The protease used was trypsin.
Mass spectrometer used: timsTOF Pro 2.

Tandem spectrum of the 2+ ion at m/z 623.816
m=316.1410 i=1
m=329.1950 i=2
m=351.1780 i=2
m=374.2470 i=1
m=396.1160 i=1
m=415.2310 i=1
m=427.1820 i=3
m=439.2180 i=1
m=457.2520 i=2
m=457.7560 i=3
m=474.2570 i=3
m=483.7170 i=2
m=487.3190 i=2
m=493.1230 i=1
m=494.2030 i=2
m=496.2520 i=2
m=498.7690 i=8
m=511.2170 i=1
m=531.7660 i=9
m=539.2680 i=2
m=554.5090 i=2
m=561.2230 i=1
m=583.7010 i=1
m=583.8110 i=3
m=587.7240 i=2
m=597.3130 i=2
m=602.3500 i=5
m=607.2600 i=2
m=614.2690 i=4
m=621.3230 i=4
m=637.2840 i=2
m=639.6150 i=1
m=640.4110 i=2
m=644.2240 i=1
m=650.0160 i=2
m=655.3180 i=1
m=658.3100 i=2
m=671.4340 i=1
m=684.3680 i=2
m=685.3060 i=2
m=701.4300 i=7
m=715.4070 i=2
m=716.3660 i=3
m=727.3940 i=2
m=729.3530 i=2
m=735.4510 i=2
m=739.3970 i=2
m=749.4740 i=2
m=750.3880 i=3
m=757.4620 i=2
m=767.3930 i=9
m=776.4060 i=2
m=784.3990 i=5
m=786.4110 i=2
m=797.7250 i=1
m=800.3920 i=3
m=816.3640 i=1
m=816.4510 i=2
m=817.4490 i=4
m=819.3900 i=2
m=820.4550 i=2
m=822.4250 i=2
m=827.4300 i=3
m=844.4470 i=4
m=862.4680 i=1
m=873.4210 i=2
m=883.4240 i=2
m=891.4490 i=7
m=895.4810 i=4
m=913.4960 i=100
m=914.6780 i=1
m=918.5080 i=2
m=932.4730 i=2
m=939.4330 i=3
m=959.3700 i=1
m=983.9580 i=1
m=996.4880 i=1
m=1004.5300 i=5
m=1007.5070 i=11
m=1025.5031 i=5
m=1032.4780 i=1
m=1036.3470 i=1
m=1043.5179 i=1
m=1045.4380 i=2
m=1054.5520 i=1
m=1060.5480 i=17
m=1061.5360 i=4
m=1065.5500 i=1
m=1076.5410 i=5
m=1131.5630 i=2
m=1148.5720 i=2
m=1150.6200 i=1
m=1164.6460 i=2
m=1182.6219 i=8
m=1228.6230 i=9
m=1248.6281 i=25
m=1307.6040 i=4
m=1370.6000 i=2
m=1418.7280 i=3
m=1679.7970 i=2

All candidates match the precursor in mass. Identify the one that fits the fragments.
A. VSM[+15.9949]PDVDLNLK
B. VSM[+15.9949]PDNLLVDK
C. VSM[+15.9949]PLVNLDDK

Result: A, VSM[+15.9949]PDVDLNLK. The b and y ion matches total 8 for A, 5 for B and 4 for C.

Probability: 99%
Annotated peaks: y3 374.2470, internal-PDVD 427.1820, y8 2+ 457.2520, y4 487.3190, y5 602.3500, y6 701.4300, y7 816.4510, y8-H2O 895.4810, y8 913.4960, y9-NH3 1043.5179, y9 1060.5480